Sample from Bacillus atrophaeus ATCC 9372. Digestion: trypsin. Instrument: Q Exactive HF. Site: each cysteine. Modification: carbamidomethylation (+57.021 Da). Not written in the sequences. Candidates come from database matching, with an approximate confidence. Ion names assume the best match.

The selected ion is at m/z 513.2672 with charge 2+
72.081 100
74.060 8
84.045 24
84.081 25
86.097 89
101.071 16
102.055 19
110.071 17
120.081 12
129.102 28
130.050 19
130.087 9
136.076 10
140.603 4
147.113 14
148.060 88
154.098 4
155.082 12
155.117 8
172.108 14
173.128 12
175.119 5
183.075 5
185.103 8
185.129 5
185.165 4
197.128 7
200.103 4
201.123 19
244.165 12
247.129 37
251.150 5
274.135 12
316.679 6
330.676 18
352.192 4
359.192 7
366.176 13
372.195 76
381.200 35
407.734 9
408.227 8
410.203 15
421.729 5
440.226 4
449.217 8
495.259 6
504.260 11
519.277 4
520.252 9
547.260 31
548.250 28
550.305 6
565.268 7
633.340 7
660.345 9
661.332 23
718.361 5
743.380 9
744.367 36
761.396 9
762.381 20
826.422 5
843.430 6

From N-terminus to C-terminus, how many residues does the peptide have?
A total of 9 residues.

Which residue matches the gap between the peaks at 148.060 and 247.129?
Delta = 99.069; match: valine (V) (residue mass 99.068).

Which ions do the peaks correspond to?
148.060 [y1 +E]; 247.129 [y2 +V]; 826.422 [y7]; 200.103 [b2 +QA]; 565.268 [b5 +LDH]; 130.050 [y1-H2O]; 440.226 [y8-H2O++]; 183.075 [b2-NH3]; 410.203 [b4-H2O]; 547.260 [b5-H2O]; 548.250 [b5-NH3]; 274.135 [b5-H2O++]; 660.345 [b6-H2O]; 661.332 [b6-NH3]; 330.676 [b6-H2O++]; 761.396 [b7-H2O]; 762.381 [b7-NH3]; 381.200 [b7-H2O++]; 101.071 [a1]; 172.108 [a2]; 504.260 [precursor-H2O++]; 173.128 [int(TV-CO)]; 185.129 [int(AL)]; 201.123 [int(TV)]; 251.150 [int(HL)]; 366.176 [int(LDH)]; 72.081 [immonium V]; 74.060 [immonium T]; 84.045 [immonium E-H2O]; 86.097 [immonium L/I]; 102.055 [immonium E]; 110.071 [immonium H]

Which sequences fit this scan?
1. QALDHLTVE (secure)

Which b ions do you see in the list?
b2 and b5.